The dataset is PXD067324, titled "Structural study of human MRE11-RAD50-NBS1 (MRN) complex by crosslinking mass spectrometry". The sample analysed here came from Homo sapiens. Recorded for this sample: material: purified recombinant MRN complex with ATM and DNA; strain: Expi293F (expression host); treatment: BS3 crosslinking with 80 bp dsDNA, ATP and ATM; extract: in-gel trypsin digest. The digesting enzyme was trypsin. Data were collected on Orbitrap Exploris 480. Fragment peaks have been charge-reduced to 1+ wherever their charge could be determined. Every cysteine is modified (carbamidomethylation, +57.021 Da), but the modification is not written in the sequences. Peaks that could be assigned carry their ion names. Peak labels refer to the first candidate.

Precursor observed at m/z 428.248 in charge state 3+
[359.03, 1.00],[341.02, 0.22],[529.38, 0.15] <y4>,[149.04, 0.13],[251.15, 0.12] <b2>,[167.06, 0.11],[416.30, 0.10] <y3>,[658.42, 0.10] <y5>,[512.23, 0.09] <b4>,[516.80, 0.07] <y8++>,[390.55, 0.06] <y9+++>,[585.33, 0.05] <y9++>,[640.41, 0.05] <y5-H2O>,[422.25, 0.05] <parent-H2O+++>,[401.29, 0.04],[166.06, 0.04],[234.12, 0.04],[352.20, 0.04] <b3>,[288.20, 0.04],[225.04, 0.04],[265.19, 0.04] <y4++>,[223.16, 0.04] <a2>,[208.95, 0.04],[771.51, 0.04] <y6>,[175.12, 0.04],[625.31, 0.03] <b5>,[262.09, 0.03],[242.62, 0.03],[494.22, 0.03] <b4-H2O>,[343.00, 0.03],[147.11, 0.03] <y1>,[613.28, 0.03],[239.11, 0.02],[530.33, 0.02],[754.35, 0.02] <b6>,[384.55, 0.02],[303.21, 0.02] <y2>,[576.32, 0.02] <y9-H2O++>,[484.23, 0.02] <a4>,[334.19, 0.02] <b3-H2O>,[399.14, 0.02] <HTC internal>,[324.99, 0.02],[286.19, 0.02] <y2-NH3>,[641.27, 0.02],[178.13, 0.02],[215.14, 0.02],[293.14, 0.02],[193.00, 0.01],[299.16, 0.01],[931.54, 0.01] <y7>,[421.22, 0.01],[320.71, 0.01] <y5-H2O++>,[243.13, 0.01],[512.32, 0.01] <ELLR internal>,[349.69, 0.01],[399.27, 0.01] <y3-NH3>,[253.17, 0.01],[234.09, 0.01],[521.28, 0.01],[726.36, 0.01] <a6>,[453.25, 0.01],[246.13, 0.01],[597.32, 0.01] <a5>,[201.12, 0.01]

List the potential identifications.
LHTCLELLRK
Match probability: 99%
Next best: n/a